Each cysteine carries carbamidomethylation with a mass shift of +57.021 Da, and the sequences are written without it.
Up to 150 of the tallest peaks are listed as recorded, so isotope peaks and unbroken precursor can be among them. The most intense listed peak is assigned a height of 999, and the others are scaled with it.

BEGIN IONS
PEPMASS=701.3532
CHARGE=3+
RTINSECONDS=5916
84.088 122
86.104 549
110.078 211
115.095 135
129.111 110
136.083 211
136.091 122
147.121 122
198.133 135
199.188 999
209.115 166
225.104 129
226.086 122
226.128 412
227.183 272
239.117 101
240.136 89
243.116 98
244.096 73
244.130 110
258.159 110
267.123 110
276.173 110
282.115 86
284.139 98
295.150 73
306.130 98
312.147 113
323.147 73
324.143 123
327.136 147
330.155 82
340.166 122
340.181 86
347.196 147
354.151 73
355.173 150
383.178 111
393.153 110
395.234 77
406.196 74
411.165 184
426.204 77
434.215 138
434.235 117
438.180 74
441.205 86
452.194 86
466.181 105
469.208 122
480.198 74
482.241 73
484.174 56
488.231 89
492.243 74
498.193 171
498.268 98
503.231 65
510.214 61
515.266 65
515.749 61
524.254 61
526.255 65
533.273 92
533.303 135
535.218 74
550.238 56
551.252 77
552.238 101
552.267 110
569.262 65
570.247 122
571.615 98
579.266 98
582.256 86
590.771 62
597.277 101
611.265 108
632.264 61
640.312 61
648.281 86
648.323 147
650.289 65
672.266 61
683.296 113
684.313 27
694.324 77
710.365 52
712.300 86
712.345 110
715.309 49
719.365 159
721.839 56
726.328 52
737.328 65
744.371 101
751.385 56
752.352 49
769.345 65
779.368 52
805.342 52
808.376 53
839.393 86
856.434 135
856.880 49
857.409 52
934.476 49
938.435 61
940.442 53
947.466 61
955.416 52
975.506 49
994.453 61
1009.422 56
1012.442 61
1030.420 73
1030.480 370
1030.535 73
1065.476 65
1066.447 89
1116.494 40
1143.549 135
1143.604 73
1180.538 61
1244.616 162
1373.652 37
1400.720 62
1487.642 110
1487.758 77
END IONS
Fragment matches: 347.196 is y3 +AEK, 434.235 is y4 +S, 533.303 is y5 +V, 648.323 is y6 +D, 719.365 is y7 +A, 856.434 is y8 +H, 1030.480 is y10 +SS, 515.749 is y10(2+), 1143.549 is y11 +I, 1244.616 is y12 +T, 1373.652 is y13 +E, 808.376 is y15(2+) +QN, 938.435 is y17(2+) +YP, 839.393 is y8-NH3
Proposed peptide: IIYPQNETISSHADVSAEK (0.85)
Modified residues: none; Monoisotopic mass: 2101.0328 Da; Share of listed intensity explained: 13%; Precursor neutral mass: 2101.038 Da; Residues the ladder does not order: Y3-P4, Q5-N6, A17-K19

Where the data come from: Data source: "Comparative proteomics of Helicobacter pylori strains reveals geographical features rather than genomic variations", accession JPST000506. Recorded for this sample: organism: Helicobacter pylori. The sample was digested using trypsin.